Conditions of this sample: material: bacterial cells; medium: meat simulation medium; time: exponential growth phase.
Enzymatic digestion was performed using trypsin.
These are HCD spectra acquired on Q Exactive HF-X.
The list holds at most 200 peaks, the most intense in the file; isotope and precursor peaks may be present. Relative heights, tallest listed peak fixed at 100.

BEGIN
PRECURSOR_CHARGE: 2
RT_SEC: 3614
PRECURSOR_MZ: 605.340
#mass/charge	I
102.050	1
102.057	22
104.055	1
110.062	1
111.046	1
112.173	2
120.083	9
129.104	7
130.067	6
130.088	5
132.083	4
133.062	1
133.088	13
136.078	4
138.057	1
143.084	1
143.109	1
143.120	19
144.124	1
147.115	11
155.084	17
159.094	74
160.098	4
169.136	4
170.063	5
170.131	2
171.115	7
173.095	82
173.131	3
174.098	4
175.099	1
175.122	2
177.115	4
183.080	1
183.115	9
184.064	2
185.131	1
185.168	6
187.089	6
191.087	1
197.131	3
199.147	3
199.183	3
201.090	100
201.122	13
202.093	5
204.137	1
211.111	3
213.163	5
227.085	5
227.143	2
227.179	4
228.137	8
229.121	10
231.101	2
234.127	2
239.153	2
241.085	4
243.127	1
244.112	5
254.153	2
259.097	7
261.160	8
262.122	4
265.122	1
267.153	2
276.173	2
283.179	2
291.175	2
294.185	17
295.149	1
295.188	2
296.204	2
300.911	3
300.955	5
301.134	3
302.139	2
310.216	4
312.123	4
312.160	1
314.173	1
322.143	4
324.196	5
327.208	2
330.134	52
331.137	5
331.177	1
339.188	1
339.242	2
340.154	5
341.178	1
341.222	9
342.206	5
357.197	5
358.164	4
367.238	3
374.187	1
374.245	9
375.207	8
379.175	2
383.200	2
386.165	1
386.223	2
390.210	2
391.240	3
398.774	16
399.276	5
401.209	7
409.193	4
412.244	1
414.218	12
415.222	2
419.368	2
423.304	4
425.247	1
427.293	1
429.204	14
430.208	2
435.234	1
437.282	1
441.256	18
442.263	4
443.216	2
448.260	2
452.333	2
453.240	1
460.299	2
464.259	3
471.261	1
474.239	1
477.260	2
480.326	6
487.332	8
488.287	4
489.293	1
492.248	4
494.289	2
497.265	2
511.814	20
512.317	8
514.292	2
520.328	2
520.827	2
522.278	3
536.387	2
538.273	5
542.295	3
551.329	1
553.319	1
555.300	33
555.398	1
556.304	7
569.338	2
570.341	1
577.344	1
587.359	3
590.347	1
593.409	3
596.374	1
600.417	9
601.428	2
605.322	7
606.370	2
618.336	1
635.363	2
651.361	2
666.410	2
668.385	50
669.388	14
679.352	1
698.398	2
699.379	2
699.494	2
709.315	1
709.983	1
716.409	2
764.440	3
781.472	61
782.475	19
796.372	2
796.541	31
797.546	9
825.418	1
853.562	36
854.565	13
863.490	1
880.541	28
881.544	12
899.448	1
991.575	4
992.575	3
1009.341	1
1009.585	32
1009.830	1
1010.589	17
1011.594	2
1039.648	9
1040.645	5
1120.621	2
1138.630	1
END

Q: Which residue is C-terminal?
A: It is lysine (K).

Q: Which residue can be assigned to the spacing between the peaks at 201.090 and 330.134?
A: Between the peaks lies a gap of 129.044, matching glutamate (E), for which the residue mass is 129.043.

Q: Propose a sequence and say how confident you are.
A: AEEVILNFFK (very strong)

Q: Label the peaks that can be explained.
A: [(102.057, "immonium E"), (120.083, "immonium F"), (129.104, "y1-H2O"), (130.088, "y1-NH3"), (147.115, "y1"), (173.095, "a2"), (174.098, "a2 isotope"), (175.099, "a2 2nd isotope"), (183.080, "b2-H2O"), (185.168, "VI-CO internal"), (199.183, "IL-CO internal"), (201.090, "b2"), (202.093, "b2 isotope"), (211.111, "EV-H2O internal"), (213.163, "VI internal"), (227.179, "IL internal"), (228.137, "LN internal"), (229.121, "EV internal"), (231.101, "EE-CO internal"), (234.127, "NF-CO internal"), (241.085, "EE-H2O internal"), (259.097, "EE internal"), (262.122, "NF internal"), (267.153, "FF-CO internal"), (276.173, "y2-H2O"), (294.185, "y2"), (295.149, "FF internal"), (295.188, "y2 isotope"), (312.123, "b3-H2O"), (324.196, "EVI-H2O internal"), (330.134, "b3"), (331.137, "b3 isotope"), (340.154, "EEV-H2O internal"), (341.222, "ILN internal"), (342.206, "EVI internal"), (358.164, "EEV internal"), (375.207, "LNF internal"), (391.240, "y6^2+"), (401.209, "a4"), (409.193, "NFF internal"), (429.204, "b4"), (430.208, "b4 isotope"), (441.256, "y3"), (442.263, "y3 isotope"), (514.292, "a5"), (522.278, "LNFF internal"), (538.273, "y4-NH3"), (542.295, "b5"), (555.300, "y4"), (556.304, "y4 isotope"), (651.361, "y5-NH3"), (668.385, "y5"), (669.388, "y5 isotope"), (764.440, "y6-NH3"), (781.472, "y6"), (782.475, "y6 isotope"), (880.541, "y7"), (881.544, "y7 isotope"), (991.575, "y8-H2O"), (992.575, "y8-H2O isotope"), (1009.585, "y8"), (1010.589, "y8 isotope"), (1011.594, "y8 2nd isotope"), (1120.621, "y9-H2O"), (1138.630, "y9")]
Probably co-isolated: GLWGPVIIIGGK (2+, m/z 605.38): b2 171.115, y2 204.137, y3 261.160, b3 357.197, y4 374.245, b4 414.218, y5 487.332, y6 600.417, y8 796.541, y9 853.562, y10 1039.648